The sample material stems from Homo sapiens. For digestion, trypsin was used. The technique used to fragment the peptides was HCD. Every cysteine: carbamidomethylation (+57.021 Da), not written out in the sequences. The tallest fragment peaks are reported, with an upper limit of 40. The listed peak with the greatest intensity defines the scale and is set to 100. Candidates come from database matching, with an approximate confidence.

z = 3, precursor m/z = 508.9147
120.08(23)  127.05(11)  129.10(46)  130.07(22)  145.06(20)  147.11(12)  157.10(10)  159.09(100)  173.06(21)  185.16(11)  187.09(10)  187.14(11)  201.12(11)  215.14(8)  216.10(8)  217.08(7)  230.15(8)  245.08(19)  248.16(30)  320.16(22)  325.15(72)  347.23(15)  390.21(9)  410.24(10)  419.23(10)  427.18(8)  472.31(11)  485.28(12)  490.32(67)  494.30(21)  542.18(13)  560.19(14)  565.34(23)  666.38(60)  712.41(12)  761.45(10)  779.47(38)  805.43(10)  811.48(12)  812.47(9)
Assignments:
147.11	y1
248.16	y2
347.23	y3
494.30	y4
565.34	y5
666.38	y6
779.47	y7
173.06	b2
560.19	b6
129.10	y1-H2O
230.15	y2-H2O
761.45	y7-H2O
542.18	b6-H2O
145.06	a2
187.14	internal-LT-CO
201.12	internal-VT
215.14	internal-LT
216.10	internal-NT
320.16	internal-TAF
419.23	internal-TAFV
120.08	imm. F
159.09	imm. W
Hits: {"DGN[Deamidated]GNTWLTAFVTK": "85%", "DGNGN[Deamidated]TWLTAFVTK": "10%"}
PTMs: deamidation on N3
Chemical formula: C68H101N17O23
Precursor error: -2.2 ppm
Explained intensity: 62%
Bonds covered: 9 of 13
Residues whose order the peaks leave open: D1-G2, N3-T6